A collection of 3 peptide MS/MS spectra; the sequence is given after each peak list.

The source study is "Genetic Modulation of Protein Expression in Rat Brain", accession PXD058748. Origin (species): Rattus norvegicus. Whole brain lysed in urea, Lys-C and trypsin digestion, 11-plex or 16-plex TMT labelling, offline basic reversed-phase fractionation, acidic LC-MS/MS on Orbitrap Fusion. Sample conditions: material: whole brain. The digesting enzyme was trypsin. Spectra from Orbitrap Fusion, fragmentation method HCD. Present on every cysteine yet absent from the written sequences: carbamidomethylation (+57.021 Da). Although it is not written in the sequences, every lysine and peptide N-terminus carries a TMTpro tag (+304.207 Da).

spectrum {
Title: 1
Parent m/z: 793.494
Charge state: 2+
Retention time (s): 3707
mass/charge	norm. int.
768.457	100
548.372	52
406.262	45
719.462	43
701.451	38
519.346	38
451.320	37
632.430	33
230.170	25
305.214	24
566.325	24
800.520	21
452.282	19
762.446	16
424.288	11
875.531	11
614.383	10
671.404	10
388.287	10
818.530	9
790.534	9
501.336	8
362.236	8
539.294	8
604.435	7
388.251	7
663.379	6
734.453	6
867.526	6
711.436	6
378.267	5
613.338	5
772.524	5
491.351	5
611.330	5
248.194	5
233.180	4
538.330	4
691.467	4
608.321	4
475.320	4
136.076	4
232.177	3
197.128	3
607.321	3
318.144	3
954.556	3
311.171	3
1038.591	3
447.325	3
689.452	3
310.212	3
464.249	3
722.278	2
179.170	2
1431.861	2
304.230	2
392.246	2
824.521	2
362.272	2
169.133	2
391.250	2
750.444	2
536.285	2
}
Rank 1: TLLSVPGYK (99%)
Mods: only the fixed ones
Backbone bonds with an ion: 8 of 8
Interpreted peaks: y1 = 451.320, y2 = 614.383, y3 = 671.404, y4 = 768.457, y5 = 867.526, y6 = 954.556, b1 = 406.262, b2 = 519.346, b3 = 632.430, b4 = 719.462, b5 = 818.530, y4-H2O = 750.444, b2-H2O = 501.336, b4-H2O = 701.451, b5-H2O = 800.520, a1 = 378.267, a2 = 491.351, a3 = 604.435, a4 = 691.467, a5 = 790.534, VP-CO internal = 169.133, VP internal = 197.128, PGY internal = 318.144, imm. Y = 136.076, whole tag = 305.214

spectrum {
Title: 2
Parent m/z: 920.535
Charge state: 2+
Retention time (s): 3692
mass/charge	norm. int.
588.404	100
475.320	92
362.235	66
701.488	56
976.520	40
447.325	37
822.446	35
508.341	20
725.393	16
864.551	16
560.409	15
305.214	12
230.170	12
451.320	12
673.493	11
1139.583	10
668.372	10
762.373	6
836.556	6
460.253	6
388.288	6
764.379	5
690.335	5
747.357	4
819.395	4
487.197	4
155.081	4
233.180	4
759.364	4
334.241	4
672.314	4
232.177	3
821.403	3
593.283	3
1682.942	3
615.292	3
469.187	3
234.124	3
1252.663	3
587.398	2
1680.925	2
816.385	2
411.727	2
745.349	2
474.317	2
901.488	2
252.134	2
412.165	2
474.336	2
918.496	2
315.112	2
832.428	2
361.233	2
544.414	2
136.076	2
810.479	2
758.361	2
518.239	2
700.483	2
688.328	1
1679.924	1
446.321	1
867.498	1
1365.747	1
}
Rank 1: GILLYGPPGCGK (99%)
Mods: only the fixed ones
Backbone bonds with an ion: 11 of 11
Interpreted peaks: y1 = 451.320, y2 = 508.341, y3 = 668.372, y4 = 725.393, y5 = 822.446, y6(2+) = 460.253, y7 = 976.520, y8 = 1139.583, y9 = 1252.663, y10 = 1365.747, b1 = 362.235, b2 = 475.320, b3 = 588.404, b4 = 701.488, b5 = 864.551, a1 = 334.241, a2 = 447.325, a3 = 560.409, a4 = 673.493, a5 = 836.556, GP internal = 155.081, GPP internal = 252.134, PGC internal = 315.112, PPGC internal = 412.165, PPGCG internal = 469.187, imm. Y = 136.076, whole tag = 305.214

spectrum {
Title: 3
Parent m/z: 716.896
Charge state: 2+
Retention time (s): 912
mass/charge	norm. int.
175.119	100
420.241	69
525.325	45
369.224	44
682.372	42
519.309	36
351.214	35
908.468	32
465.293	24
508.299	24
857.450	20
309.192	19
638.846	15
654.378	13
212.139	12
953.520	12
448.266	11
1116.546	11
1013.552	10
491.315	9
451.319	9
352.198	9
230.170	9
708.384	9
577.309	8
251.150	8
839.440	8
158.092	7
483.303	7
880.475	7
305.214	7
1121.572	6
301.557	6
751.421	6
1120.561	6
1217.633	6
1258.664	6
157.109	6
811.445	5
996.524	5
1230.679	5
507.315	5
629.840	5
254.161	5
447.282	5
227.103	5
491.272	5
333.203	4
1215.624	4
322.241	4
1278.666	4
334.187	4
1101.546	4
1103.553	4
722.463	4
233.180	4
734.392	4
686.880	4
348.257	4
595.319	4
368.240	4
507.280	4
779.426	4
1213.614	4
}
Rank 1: DVYPEPPRR (99%)
Mods: only the fixed ones
Backbone bonds with an ion: 6 of 8
Interpreted peaks: y1 = 175.119, y4 = 525.325, y6 = 751.421, y8 = 1013.552, y8(2+) = 507.280, b1 = 420.241, b2 = 519.309, b3 = 682.372, b4 = 779.426, b5 = 908.468, b8 = 1258.664, b8(2+) = 629.840, y1-H2O = 157.109, y1-NH3 = 158.092, y4-H2O = 507.315, y4-NH3 = 508.299, y6-NH3 = 734.392, y8-NH3 = 996.524, a2 = 491.315, a5 = 880.475, a8 = 1230.679, precursor-NH3(2+) = 708.384, PE internal = 227.103, PR internal = 254.161, PPR internal = 351.214, PEPPR internal = 577.309, whole tag = 305.214